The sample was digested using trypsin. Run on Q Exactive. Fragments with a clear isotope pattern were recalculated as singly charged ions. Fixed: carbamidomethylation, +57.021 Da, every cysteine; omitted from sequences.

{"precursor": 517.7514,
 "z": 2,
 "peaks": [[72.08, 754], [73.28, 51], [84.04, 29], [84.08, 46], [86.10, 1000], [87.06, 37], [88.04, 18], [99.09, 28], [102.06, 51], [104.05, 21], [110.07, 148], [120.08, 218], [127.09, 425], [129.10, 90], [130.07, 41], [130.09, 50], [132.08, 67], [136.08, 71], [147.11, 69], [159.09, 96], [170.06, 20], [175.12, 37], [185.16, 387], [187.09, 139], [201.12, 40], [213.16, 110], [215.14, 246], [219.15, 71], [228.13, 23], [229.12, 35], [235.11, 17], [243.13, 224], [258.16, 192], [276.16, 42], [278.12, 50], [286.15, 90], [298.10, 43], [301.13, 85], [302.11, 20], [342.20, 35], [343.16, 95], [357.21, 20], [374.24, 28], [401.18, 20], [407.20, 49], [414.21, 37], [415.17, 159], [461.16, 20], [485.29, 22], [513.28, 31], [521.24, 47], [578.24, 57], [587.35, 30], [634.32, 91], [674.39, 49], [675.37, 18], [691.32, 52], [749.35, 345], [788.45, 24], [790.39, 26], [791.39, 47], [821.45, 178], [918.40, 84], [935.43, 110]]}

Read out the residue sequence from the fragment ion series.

The precursor ion at m/z 517.7514 carries charge 2+, so its neutral mass is 1033.488 Da.

y ladder, read from the C-terminal end, beginning with water plus a proton (19.018):
y1 147.11: +128.09 = K
y2 276.16: +129.05 = E
y3 407.20: +131.04 = M
y4 521.24: +114.04 = N
y5 634.32: +113.08 = L/I
y6 749.35: +115.03 = D
y7 935.43: +186.08 = W
Delta (MH+ - last y): 99.07 = V

b ladder from the N-terminus, baseline proton = 1.007:
b2 286.15: +285.14 = a gap that could be E + R, or V + W
b3 401.18: +115.03 = D

The matched peptide is VWDLNMEK, calculated mass 1033.490 Da. The masses do not tell L from I, so that choice is not read from the ladders.

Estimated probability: 0.99
Assignments:
imm(L/I) 86.10
imm(V) 72.08
y6+ 749.35
a2+ 258.16
y7+ 935.43
imm(W) 159.09
int(DLN) 343.16
y5+ 634.32
y1-H2O+ 129.10
b2+ 286.15
y7-NH3+ 918.40
y1+ 147.11
imm(E) 102.06
y1-NH3+ 130.09
y3+ 407.20
y4+ 521.24
imm(K-NH3) 84.08
y2+ 276.16
int(DL-CO) 201.12
imm(N) 87.06
int(DL) 229.12
imm(E-H2O) 84.04
int(LN) 228.13
imm(M) 104.05
int(WD) 302.11
b3+ 401.18
imm(D) 88.04